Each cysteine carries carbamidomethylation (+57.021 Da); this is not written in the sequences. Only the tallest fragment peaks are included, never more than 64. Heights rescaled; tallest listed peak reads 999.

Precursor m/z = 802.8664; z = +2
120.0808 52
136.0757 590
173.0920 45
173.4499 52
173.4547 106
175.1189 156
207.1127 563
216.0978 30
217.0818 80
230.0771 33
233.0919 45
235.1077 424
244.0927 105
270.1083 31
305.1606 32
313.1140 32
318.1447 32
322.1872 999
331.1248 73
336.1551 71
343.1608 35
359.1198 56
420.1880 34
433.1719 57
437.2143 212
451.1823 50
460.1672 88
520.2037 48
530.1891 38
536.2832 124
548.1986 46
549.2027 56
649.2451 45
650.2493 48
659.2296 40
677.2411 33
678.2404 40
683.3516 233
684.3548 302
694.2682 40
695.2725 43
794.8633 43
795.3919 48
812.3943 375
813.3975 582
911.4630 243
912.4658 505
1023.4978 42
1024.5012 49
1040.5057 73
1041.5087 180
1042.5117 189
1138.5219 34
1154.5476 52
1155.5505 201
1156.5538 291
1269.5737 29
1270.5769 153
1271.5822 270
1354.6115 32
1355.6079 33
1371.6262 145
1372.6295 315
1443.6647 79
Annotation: 175.1189 (y1 +R) | 322.1872 (y2 +F) | 437.2143 (y3 +D) | 536.2832 (y4 +V) | 683.3516 (y5 +F) | 812.3943 (y6 +E) | 911.4630 (y7 +V) | 1040.5057 (y8 +E) | 1154.5476 (y9 +N) | 1269.5737 (y10 +D) | 235.1077 (b2 +YA) | 336.1551 (b3 +T) | 451.1823 (b4 +D) | 694.2682 (b6 +NE) | 305.1606 (y2-NH3) | 420.1880 (y3-NH3) | 318.1447 (b3-H2O) | 433.1719 (b4-H2O) | 548.1986 (b5-NH3) | 677.2411 (b6-NH3) | 207.1127 (a2) | 173.0920 (AT internal) | 216.0978 (NE-CO internal) | 217.0818 (TD internal) | 230.0771 (DN internal) | 244.0927 (NE internal) | 313.1140 (TDN-H2O internal) | 331.1248 (TDN internal) | 343.1608 (NEV internal) | 359.1198 (DNE internal) | 460.1672 (TDNE internal) | 120.0808 (imm(F)) | 136.0757 (imm(Y))
Likeliest peptide: YATDNEVEFVDFR, near certain, 99%
Error: +1.7 ppm
Backbone bonds with an ion: 11 of 12
Protein's organism: Sulfurospirillum multivorans
Measured neutral mass: 1603.718 Da
Stretches of unproven order: Y1-A2

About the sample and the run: Species in the dataset: Sulfurospirillum multivorans and Sulfurospirillum cavolei NBRC 109482. Sample conditions: material: cells; extract: crude extract, short SDS gel cleanup. Enzyme used for proteolysis: trypsin. For these measurements the instrument was Orbitrap Fusion and fragmentation was done by HCD.